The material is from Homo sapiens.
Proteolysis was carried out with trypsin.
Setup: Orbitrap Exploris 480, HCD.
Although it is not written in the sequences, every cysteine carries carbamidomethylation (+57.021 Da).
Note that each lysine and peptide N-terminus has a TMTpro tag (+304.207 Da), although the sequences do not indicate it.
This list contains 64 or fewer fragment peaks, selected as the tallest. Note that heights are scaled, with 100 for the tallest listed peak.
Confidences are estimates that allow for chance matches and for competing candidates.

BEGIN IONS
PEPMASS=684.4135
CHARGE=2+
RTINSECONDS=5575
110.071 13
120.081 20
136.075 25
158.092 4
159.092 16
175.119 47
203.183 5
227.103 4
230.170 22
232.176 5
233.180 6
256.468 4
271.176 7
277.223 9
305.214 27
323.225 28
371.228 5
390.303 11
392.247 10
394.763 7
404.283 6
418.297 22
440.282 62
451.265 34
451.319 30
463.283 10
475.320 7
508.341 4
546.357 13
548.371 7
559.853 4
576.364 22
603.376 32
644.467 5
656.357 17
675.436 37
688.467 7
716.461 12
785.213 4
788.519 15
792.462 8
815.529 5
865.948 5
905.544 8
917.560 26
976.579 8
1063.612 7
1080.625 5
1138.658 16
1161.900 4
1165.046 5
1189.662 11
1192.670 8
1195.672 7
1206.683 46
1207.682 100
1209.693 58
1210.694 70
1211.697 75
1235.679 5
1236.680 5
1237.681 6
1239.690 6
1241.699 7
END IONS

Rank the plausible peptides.
1) SALVLQ[Deamidated]YLR: 0.99

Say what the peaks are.
175.119 (y_1 +R) | 451.265 (y_3 +YL) | 792.462 (y_6 +VLQ[Deamidated]) | 905.544 (y_7 +L) | 976.579 (y_8 +A) | 392.247 (b_1 +S) | 463.283 (b_2 +A) | 576.364 (b_3 +L) | 675.436 (b_4 +V) | 788.519 (b_5 +L) | 917.560 (b_6 +Q[Deamidated]) | 1080.625 (b_7 +Y) | 158.092 (y_1-NH3) | 271.176 (y_2-NH3) | 548.371 (a_3) | 136.075 (imm(Y)) | 305.214 (tag ion)

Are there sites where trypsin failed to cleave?
Missed sites: 0.

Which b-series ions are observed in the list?
b1, b2, b3, b4, b5, b6 and b7.

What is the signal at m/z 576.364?
That's b_3 at m/z 576.364, in other words the first 3 residues (SAL), charge 1+.

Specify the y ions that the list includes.
y1, y3, y6, y7 and y8.